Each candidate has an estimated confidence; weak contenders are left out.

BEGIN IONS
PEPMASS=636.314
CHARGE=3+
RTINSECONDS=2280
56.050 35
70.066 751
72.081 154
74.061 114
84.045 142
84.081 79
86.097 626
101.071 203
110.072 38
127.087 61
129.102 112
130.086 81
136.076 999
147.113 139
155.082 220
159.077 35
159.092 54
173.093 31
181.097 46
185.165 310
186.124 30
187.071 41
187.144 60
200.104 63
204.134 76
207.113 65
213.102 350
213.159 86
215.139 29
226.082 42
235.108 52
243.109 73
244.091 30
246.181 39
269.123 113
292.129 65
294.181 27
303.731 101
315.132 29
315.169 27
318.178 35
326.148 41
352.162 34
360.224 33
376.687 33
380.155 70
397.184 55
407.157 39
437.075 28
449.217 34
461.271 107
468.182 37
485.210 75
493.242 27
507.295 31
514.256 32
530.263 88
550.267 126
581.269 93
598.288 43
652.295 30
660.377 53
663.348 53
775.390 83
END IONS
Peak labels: Imm-Y (136.076) | Imm-L/I (86.097) | AT-H2O internal (155.082) | a1 (101.071) | Imm-V (72.081) | Imm-Q-NH3 (84.045) | y1 (147.113) | y1^2 (74.061) | y1-H2O (129.102) | y4 (461.271) | b5-NH3 (581.269) | y7 (775.390) | y1-NH3 (130.086) | Imm-K-NH3 (84.081) | b4 (485.210) | b2 (243.109) | AY-CO internal (207.113) | YQ internal (292.129) | AQ internal (200.104) | AY internal (235.108) | b5 (598.288) | b2-NH3 (226.082) | DA internal (187.071) | YQD internal (407.157) | y2 (246.181) | b4-NH3 (468.182) | DA-CO internal (159.077) | y3 (360.224) | AT internal (173.093) | QD internal (244.091) | QDA internal (315.132) | TNV internal (315.169)
Potential peptides:
  QNQNLATAYQDAQTNVK: firm, 99%
Molecular formula: C79H127N25O30 | Intensity explained: 57% | Bond coverage: 8 of 16 | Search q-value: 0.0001 | Protein match: Cell surface protein (FTRO_0010670, A0A3F3GY07) | Location: 1112-1128 | Neutral mass: 1905.920 Da
Probably mixed in: LVPGNGAITMNGK, 2+, precursor 636.34. Ions: y2 (204.134) | b2 (213.159) | y3 (318.178) | y4 (449.217) | y5 (550.267) | y6 (663.348)

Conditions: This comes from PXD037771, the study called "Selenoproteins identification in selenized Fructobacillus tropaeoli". In terms of species, the sample is from Fructobacillus tropaeoli. Sample details: strain: CRL 2034; material: cell-free extract; medium: MRSf; time: 24 h growth; extract: size-exclusion chromatography selenium peak fraction, trypsin digest. Proteolysis was carried out with trypsin. Recorded with HCD fragmentation (instrument: Q Exactive HF).